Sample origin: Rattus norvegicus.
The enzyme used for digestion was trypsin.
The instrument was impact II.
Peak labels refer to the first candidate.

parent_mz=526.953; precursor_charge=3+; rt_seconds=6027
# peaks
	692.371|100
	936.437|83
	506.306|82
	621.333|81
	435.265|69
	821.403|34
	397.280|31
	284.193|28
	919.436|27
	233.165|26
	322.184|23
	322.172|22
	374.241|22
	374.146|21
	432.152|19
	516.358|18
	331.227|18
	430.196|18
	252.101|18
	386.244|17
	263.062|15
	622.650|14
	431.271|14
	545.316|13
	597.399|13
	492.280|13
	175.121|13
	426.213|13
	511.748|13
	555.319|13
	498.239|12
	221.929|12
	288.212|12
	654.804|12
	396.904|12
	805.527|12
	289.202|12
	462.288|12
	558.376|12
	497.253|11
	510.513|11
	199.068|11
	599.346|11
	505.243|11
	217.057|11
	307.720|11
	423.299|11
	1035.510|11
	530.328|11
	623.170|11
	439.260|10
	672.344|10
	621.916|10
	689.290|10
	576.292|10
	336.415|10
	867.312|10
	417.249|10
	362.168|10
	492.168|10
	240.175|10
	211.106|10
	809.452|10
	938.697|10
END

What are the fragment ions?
{"175.121": "y1+", "435.265": "y3+", "506.306": "y4+", "621.333": "y5+", "692.371": "y6+", "821.403": "y7+", "936.437": "y8+", "1035.510": "y9+", "284.193": "b3+", "397.280": "b4+", "362.168": "internal FVD", "374.241": "internal LLF"}

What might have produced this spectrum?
{"GLLLFVDEADAFLR": "firm"}

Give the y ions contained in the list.
y1, y3, y4, y5, y6, y7, y8 and y9.

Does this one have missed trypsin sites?
None.

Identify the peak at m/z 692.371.
The signal at m/z 692.371 corresponds to y6+, namely the last 6 residues (ADAFLR), charge 1+.

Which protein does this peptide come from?
ATPase family AAA domain-containing protein 3A (Atad3a, Q3KRE0), residues 404 to 417.